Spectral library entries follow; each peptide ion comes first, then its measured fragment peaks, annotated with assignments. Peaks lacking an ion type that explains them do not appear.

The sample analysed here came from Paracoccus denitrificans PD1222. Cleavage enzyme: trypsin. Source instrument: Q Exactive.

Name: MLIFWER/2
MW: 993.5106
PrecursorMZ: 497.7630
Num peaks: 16
84.045 2 E-H2O immonium
86.097 100 L/I immonium
102.055 3 E immonium
104.053 34 M immonium
120.081 19 F immonium
159.092 3 W immonium
175.119 22 y1
217.137 92 a2
245.131 32 b2
334.154 2 int FW
358.215 3 b3
473.216 2 y3-NH3
490.241 13 y3
637.312 43 y4
750.394 44 y5
863.480 11 y6
Posterior probability: 99%

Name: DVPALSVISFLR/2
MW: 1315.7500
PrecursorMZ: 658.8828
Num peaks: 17
120.081 40 F immonium
141.102 53 int PA-CO
157.134 9 int AL-CO
169.097 100 int PA
175.119 31 y1
185.130 9 int AL
187.108 48 a2
282.182 32 int PAL
369.213 8 int PALS
522.306 21 y4
551.835 23 y10++
635.389 42 y5
734.454 29 y6
821.488 74 y7
934.571 55 y8
1005.607 25 y9
1102.653 24 y10
Posterior probability: 99%

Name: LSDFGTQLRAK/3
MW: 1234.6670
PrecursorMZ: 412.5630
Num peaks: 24
86.097 100 L/I immonium
88.040 1 D immonium
101.071 2 Q immonium
112.088 5 R-NH3 immonium
120.081 41 F immonium
129.103 17 y1-H2O
130.086 2 y1-NH3
131.082 2 int GT-CO
147.113 8 y1
159.076 6 int GT
173.129 16 a2
175.073 3 int SD-CO
183.113 2 b2-H2O
201.124 7 b2
203.066 3 int SD
387.233 3 y7++
451.762 2 y8-H2O++
460.770 7 y8++
518.278 3 y9++
561.797 8 y10++
615.399 3 y5
716.444 3 y6
773.466 10 y7
920.535 3 y8
Posterior probability: 99%

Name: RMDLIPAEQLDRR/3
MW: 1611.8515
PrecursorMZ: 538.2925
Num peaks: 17
112.087 8 R-NH3 immonium
166.114 100 y2++
175.119 37 y1
298.140 6 int PAE
344.200 12 y5++
403.177 24 b3
484.253 4 y8-NH3++
492.766 8 y8++
516.258 24 b4
532.615 7 precursor-NH3+++
532.951 10 precursor-NH3+++ 13C
601.352 7 a5
605.851 9 y10++
629.347 22 b5
728.888 12 y12++
926.475 7 b8
1282.656 17 b11
Posterior probability: 99%

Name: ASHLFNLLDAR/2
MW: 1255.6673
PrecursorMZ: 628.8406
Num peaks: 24
110.072 57 H immonium
120.081 33 F immonium
158.093 5 y1-NH3
175.119 29 y1
223.156 16 int HL-CO
225.098 9 int SH
228.133 5 int NL
233.165 29 int LF-CO
246.156 100 y2
251.151 19 int HL
261.160 8 int LF
278.125 28 b3-H2O
296.136 72 b3
361.185 8 y3
381.224 9 a4
409.220 19 b4
474.269 5 y4
549.806 19 y9++
556.288 6 b5
587.355 7 y5
593.324 5 y10++
701.394 20 y6
848.463 67 y7
961.546 45 y8
Posterior probability: 99%